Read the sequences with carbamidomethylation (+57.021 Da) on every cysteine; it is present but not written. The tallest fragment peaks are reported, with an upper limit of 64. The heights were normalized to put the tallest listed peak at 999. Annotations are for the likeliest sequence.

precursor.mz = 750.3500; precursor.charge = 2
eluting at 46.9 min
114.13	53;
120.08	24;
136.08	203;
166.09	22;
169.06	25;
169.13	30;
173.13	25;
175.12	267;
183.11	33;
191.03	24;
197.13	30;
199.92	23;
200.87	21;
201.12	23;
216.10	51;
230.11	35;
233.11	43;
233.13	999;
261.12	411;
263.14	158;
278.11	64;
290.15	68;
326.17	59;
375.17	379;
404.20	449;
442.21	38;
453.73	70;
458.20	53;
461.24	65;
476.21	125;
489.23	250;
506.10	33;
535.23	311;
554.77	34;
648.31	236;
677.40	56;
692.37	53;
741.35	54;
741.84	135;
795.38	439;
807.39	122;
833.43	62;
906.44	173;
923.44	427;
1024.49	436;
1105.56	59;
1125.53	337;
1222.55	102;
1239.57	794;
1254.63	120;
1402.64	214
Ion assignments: y1 at 175.12, y2 at 290.15, y4 at 535.23, y5 at 648.31, y6 at 795.38, y7 at 923.44, y8 at 1024.49, y9 at 1125.53, y10 at 1239.57, y11 at 1402.64, b2 at 261.12, b3 at 375.17, b4 at 476.21, y10-NH3 at 1222.55, b4-H2O at 458.20, a2 at 233.13, precursor-H2O++ at 741.35, precursor-NH3++ at 741.84, int. NT at 216.10, int. TQ at 230.11, int. YN at 278.11, imm(F) at 120.08, imm(Y) at 136.08
Shortlist:
1. PYNTTQFLMNDR - 99%
Molecular formula: C65H98N18O21S
Calculated monoisotopic mass: 1498.6875 Da
Mass error: -1.3 ppm
Bonds covered: 10 of 11
Protein: Protein HEXIM2 (HEXIM2, Q96MH2)
Protein positions: 140-151
Measured neutral mass: 1498.685 Da
Order not fixed by the main ion series: M9-N10

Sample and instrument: Source organism: Homo sapiens. Dissociation method: HCD.